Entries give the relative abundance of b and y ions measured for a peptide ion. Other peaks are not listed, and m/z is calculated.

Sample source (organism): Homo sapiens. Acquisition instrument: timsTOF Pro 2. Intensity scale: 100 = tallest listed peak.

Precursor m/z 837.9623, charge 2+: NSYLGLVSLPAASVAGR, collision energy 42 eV
pic 202.082 / 39 b(2)
pic 232.140 / 47 y(2)
pic 365.146 / 61 b(3)
pic 478.230 / 26 b(4)
pic 489.278 / 26 y(5)
pic 535.251 / 28 b(5)
pic 631.352 / 20 y(7)
pic 648.335 / 24 b(6)
pic 728.405 / 100 y(8)
pic 747.404 / 14 b(7)
pic 834.436 / 30 b(8)
pic 841.489 / 26 y(9)
pic 928.521 / 83 y(10)
pic 947.520 / 19 b(9)
pic 1027.589 / 49 y(11)
pic 1115.609 / 11 b(11)
pic 1140.674 / 18 y(12)
pic 1186.647 / 16 b(12)
pic 1197.695 / 44 y(13)
pic 1310.779 / 15 y(14)

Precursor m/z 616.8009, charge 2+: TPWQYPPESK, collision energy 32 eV
pic 363.187 / 51 y(3)
pic 385.187 / 54 b(3)
pic 557.293 / 84 y(5)
pic 676.309 / 67 b(5)
pic 720.356 / 81 y(6)
pic 848.415 / 100 y(7)
pic 999.457 / 70 b(8)
pic 1034.494 / 88 y(8)
pic 1131.547 / 60 y(9)

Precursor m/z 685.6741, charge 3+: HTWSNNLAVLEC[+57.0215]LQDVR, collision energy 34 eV
pic 274.187 / 57 y(2)
pic 389.214 / 42 y(3)
pic 427.201 / 55 b(7)^2+
pic 462.720 / 66 b(8)^2+
pic 512.225 / 37 b(4)
pic 512.254 / 67 b(9)^2+
pic 517.273 / 50 y(4)
pic 566.295 / 46 y(9)^2+
pic 626.268 / 32 b(5)
pic 630.357 / 47 y(5)
pic 633.317 / 66 b(11)^2+
pic 713.333 / 49 b(12)^2+
pic 740.311 / 66 b(6)
pic 790.388 / 46 y(6)
pic 815.914 / 82 y(14)^2+
pic 853.395 / 27 b(7)
pic 919.430 / 56 y(7)
pic 924.432 / 40 b(8)
pic 1023.501 / 100 b(9)
pic 1032.514 / 32 y(8)
pic 1131.583 / 39 y(9)
pic 1202.620 / 39 y(10)

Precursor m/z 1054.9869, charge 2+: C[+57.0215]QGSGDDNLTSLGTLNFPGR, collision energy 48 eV
pic 329.193 / 51 y(3)
pic 346.118 / 88 b(3)
pic 476.262 / 70 y(4)
pic 590.305 / 42 y(5)
pic 703.389 / 32 y(6)
pic 804.436 / 61 y(7)
pic 834.268 / 12 b(8)
pic 861.458 / 100 y(8)
pic 947.352 / 29 b(9)
pic 974.542 / 5 y(9)
pic 1061.574 / 45 y(10)
pic 1162.621 / 25 y(11)
pic 1248.516 / 38 b(12)
pic 1519.669 / 82 b(15)

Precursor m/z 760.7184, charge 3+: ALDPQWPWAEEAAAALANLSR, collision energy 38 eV
pic 300.155 / 80 b(3)
pic 489.278 / 77 y(4)
pic 525.267 / 25 b(5)
pic 560.315 / 66 y(5)
pic 673.399 / 35 y(6)
pic 711.346 / 41 b(6)
pic 744.436 / 26 y(7)
pic 785.405 / 54 y(15)^2+
pic 808.399 / 37 b(7)
pic 815.473 / 19 y(8)
pic 886.510 / 100 y(9)
pic 957.548 / 25 y(10)
pic 1194.558 / 46 b(10)

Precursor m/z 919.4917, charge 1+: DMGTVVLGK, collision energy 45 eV
pic 317.218 / 48 y(3)
pic 405.144 / 45 b(4)
pic 416.287 / 100 y(4)
pic 504.212 / 66 b(5)
pic 603.281 / 78 b(6)
pic 673.424 / 57 y(7)
pic 716.365 / 66 b(7)
pic 804.465 / 43 y(8)

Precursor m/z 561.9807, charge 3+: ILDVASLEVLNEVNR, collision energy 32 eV
pic 289.162 / 44 y(2)
pic 342.202 / 81 b(3)
pic 388.230 / 36 y(3)
pic 512.308 / 33 b(5)
pic 517.273 / 80 y(4)
pic 599.340 / 100 b(6)
pic 631.316 / 87 y(5)
pic 744.400 / 54 y(6)
pic 841.467 / 30 b(8)
pic 843.468 / 28 y(7)
pic 972.511 / 42 y(8)

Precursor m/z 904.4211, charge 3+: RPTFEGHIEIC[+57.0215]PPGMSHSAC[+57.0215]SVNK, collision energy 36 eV
pic 469.746 / 97 b(8)^2+
pic 534.267 / 100 b(9)^2+
pic 590.809 / 91 b(10)^2+
pic 670.824 / 99 b(11)^2+
pic 678.324 / 15 y(6)
pic 686.311 / 48 y(13)^2+
pic 719.351 / 64 b(12)^2+
pic 766.326 / 78 y(14)^2+
pic 902.415 / 38 y(8)
pic 905.424 / 46 b(16)^2+
pic 938.484 / 38 b(8)
pic 989.447 / 37 y(9)
pic 1067.527 / 33 b(9)
pic 1176.520 / 48 b(21)^2+
pic 1274.562 / 56 y(12)
pic 1340.642 / 89 b(11)

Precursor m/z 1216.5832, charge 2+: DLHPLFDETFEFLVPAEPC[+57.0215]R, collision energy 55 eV
pic 366.177 / 37 b(3)
pic 432.202 / 47 y(3)
pic 729.335 / 100 y(6)
pic 828.403 / 64 y(7)
pic 838.409 / 60 b(7)
pic 1217.598 / 65 y(10)
pic 1491.679 / 30 b(12)

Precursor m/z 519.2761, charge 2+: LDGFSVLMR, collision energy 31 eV
pic 229.118 / 15 b(2)
pic 286.140 / 16 b(3)
pic 306.159 / 16 y(2)
pic 419.243 / 16 y(3)
pic 518.312 / 34 y(4)
pic 520.240 / 19 b(5)
pic 605.344 / 100 y(5)
pic 619.309 / 14 b(6)
pic 752.412 / 32 y(6)
pic 809.434 / 78 y(7)
pic 863.433 / 7 b(8)
pic 924.461 / 58 y(8)

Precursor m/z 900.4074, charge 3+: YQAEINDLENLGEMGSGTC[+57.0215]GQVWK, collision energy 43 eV
pic 292.129 / 30 b(2)
pic 432.261 / 100 y(3)
pic 492.209 / 61 b(4)
pic 540.251 / 13 y(10)^2+
pic 560.319 / 14 y(4)
pic 605.293 / 46 b(5)
pic 605.771 / 43 y(11)^2+
pic 617.341 / 41 y(5)
pic 719.336 / 71 b(6)
pic 777.371 / 49 y(6)
pic 834.363 / 47 b(7)
pic 876.888 / 16 y(16)^2+
pic 878.419 / 49 y(7)
pic 935.440 / 81 y(8)
pic 947.447 / 40 b(8)
pic 1022.472 / 12 y(9)
pic 1076.490 / 31 b(9)
pic 1079.494 / 32 y(10)
pic 1190.532 / 45 b(10)
pic 1210.534 / 22 y(11)
pic 1303.616 / 29 b(11)
pic 1339.577 / 17 y(12)
pic 1360.638 / 29 b(12)
pic 1396.598 / 25 y(13)
pic 1509.682 / 14 y(14)

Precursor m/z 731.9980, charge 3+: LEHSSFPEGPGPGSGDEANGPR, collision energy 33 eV
pic 329.193 / 48 y(3)
pic 351.166 / 37 b(6)^2+
pic 443.236 / 27 y(4)
pic 467.225 / 28 b(4)
pic 514.273 / 22 y(5)
pic 528.739 / 100 y(11)^2+
pic 554.257 / 55 b(5)
pic 569.762 / 33 b(11)^2+
pic 605.776 / 73 y(13)^2+
pic 618.288 / 32 b(12)^2+
pic 634.287 / 35 y(14)^2+
pic 643.316 / 40 y(6)
pic 646.799 / 46 b(13)^2+
pic 690.315 / 28 b(14)^2+
pic 701.325 / 6 b(6)
pic 747.334 / 69 y(16)^2+
pic 758.343 / 31 y(7)
pic 776.339 / 33 b(16)^2+
pic 815.364 / 31 y(8)
pic 840.860 / 33 b(17)^2+
pic 927.421 / 10 b(8)
pic 959.418 / 3 y(10)
pic 976.430 / 10 y(20)^2+
pic 984.442 / 47 b(9)
pic 1056.470 / 21 y(11)
pic 1113.492 / 15 y(12)
pic 1138.516 / 26 b(11)
pic 1267.566 / 19 y(14)
pic 1680.714 / 3 b(17)

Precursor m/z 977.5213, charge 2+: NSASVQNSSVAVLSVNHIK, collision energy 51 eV
pic 202.082 / 73 b(2)
pic 273.119 / 44 b(3)
pic 360.151 / 32 b(4)
pic 397.256 / 100 y(3)
pic 459.220 / 50 b(5)
pic 511.299 / 24 y(4)
pic 587.278 / 89 b(6)
pic 697.399 / 52 y(6)
pic 788.353 / 91 b(8)
pic 810.483 / 99 y(7)
pic 909.552 / 38 y(8)
pic 980.589 / 90 y(9)
pic 1079.657 / 29 y(10)
pic 1166.689 / 68 y(11)
pic 1253.721 / 44 y(12)
pic 1367.764 / 15 y(13)
pic 1495.823 / 58 y(14)

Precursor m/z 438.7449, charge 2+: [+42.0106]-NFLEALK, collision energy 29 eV
pic 304.129 / 82 b(2)
pic 331.234 / 83 y(3)
pic 417.213 / 66 b(3)
pic 460.277 / 59 y(4)
pic 546.256 / 100 b(4)
pic 617.293 / 37 b(5)
pic 730.377 / 62 b(6)